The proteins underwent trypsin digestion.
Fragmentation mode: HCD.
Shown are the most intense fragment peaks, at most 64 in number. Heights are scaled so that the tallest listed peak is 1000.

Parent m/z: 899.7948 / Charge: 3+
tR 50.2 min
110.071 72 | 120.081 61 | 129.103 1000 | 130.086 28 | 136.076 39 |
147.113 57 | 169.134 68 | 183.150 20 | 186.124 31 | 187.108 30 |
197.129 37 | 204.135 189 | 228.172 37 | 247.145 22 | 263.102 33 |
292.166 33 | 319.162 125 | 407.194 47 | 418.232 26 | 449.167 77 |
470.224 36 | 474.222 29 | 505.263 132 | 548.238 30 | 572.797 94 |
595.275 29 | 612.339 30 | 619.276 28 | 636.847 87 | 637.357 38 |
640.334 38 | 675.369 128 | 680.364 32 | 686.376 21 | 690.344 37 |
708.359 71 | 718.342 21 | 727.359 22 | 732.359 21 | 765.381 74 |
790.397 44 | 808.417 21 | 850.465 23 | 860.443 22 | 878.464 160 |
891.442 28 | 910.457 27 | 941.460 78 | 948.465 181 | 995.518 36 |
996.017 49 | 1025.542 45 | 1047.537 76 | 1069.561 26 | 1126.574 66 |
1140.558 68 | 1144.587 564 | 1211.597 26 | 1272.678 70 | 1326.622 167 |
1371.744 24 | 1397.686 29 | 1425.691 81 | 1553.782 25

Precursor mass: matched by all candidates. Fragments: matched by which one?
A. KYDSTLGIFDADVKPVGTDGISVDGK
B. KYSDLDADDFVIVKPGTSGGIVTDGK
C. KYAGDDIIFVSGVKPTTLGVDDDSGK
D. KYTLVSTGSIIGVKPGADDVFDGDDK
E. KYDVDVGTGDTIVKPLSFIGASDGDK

Choice A, KYDSTLGIFDADVKPVGTDGISVDGK. Looking at matched b and y ions, we get 30 for A, 4 for B, 3 for C, 3 for D and 4 for E.

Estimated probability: 99%
Ions assigned:
120.081: imm(F)
129.103: y1-H2O
130.086: y1-NH3
136.076: imm(Y)
147.113: y1
169.134: int PV-CO
186.124: y2-H2O
187.108: y2-NH3
197.129: int PV
204.135: y2
228.172: int VK
263.102: int FD
292.166: b2
319.162: y3
407.194: b3
418.232: y4
449.167: int FDAD
470.224: int PVGTD
505.263: y5
572.797: y12(2+)
595.275: b5
636.847: y13(2+)
675.369: y7
680.364: a6
686.376: y14(2+)
690.344: b6-H2O
708.359: b6
765.381: b7
790.397: y8
850.465: a8
878.464: b8
891.442: y9
910.457: y18(2+)
948.465: y10
995.518: y20(2+)
996.017: y20(2+) isotope
1025.542: b9
1047.537: y11
1126.574: y12-H2O
1140.558: b10
1144.587: y12
1211.597: b11
1272.678: y13
1326.622: b12
1371.744: y14
1425.691: b13
1553.782: b14